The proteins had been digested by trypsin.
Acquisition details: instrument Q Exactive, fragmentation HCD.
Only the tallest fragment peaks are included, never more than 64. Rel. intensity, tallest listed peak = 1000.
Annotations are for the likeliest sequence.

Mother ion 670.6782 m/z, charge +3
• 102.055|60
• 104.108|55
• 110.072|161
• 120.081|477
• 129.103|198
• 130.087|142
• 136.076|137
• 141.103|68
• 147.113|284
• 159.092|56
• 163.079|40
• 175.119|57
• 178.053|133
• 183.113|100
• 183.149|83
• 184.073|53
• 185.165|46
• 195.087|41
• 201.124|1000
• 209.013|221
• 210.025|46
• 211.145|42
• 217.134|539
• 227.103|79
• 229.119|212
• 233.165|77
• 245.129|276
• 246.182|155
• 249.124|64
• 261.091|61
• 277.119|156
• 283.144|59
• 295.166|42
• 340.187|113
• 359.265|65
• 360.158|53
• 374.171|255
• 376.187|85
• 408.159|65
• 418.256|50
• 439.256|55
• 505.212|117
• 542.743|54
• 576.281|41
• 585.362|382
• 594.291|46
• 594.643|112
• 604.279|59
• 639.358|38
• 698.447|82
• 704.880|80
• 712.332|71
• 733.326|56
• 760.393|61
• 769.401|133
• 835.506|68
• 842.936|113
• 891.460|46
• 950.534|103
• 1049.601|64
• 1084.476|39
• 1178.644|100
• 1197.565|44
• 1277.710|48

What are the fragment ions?
a2: 201.124
int PF-CO: 217.134
Imm-F: 120.081
y5: 585.362
y1: 147.113
int PF: 245.129
int PFE: 374.171
b2: 229.119
y1-H2O: 129.103
Imm-H: 110.072
int FE: 277.119
y2: 246.182
y1-NH3: 130.087
y13(2+): 769.401
int PFEM: 505.212
y14(2+): 842.936
int LPE: 340.187
y15(3+): 594.643
y8: 950.534
y10: 1178.644
int LP-CO: 183.149
y6: 698.447
y12(2+): 704.880
int PE: 227.103
y7: 835.506
y3: 359.265
int FEM: 408.159
int FE-CO: 249.124
y9: 1049.601
int EM: 261.091
y13-H2O(2+): 760.393
Imm-E: 102.055
int PFEMV: 604.279
b6: 733.326
int PEIV: 439.256
int EMV: 360.158
y7(2+): 418.256
y11: 1277.710
y15(2+): 891.460
int LP: 211.145
y11(2+): 639.358

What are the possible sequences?
DLPFEMVEVDHLPEIVK
Probability correct: 0.99